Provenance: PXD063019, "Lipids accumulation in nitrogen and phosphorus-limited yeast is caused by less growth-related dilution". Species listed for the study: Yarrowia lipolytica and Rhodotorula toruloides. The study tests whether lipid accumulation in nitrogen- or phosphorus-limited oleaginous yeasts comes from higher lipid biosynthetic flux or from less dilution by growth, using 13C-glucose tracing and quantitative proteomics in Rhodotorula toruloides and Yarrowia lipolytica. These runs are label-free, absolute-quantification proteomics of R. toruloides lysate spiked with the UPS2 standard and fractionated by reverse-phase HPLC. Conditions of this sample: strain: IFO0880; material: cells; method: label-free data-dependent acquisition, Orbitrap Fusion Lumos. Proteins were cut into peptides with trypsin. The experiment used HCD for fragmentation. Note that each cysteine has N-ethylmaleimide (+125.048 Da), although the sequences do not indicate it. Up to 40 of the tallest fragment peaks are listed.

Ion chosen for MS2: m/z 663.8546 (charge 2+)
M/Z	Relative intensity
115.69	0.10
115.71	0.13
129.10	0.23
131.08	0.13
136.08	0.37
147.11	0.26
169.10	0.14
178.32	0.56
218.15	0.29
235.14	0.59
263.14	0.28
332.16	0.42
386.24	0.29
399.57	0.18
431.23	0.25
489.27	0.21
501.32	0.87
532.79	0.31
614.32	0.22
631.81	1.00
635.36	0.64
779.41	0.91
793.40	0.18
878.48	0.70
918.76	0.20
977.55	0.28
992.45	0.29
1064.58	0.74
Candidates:
- VYSVVYDPTRK, confident
PTMs: none; Calculated mass: 1325.6980 Da; Precursor mass error: -2.5 ppm; Cleavages seen: 7 of 10; Measured neutral mass: 1325.695 Da; Order not shown by the fragments: Y6-D7, P8-R10
Identified fragments:
147.11: y1
501.32: y4
779.41: y6
878.48: y7
977.55: y8
1064.58: y9
532.79: y9++
614.32: y10++
263.14: b2
129.10: y1-H2O
332.16: b3-H2O
431.23: b4-H2O
235.14: a2
136.08: Y immonium